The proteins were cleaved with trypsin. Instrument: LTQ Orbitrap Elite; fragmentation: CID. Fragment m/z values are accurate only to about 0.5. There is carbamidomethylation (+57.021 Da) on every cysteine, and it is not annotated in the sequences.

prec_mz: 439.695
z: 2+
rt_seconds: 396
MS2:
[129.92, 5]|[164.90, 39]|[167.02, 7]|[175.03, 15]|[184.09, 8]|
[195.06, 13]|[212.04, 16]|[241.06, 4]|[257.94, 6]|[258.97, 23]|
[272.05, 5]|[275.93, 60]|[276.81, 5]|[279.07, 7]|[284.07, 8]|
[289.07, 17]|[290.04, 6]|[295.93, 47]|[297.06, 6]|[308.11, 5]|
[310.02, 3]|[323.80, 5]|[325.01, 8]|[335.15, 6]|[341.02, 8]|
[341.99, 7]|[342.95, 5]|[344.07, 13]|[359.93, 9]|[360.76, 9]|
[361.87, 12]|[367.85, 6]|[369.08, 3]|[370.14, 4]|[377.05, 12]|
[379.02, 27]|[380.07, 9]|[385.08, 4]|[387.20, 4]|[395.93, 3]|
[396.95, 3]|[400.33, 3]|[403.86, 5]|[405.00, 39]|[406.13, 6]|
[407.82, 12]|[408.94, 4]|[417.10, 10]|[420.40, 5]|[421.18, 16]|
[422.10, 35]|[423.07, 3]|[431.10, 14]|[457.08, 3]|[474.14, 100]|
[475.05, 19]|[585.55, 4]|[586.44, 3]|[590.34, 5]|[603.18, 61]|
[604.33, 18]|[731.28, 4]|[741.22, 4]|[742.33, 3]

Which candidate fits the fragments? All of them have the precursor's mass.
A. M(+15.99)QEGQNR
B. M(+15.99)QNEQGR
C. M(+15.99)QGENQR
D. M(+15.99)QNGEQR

A fits best.

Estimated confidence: 99%
Explained peaks: y1 at 175.03, b2-H2O at 257.94, b2-NH3 at 258.97, y2-NH3 at 272.05, b2 at 275.93, y2 at 289.07, a3 at 377.05, b3 at 405.00, b3 13C at 406.13, y3 at 417.10, y4-NH3 at 457.08, y4 at 474.14, y4 13C at 475.05, y5 at 603.18, y5 13C at 604.33, y6 at 731.28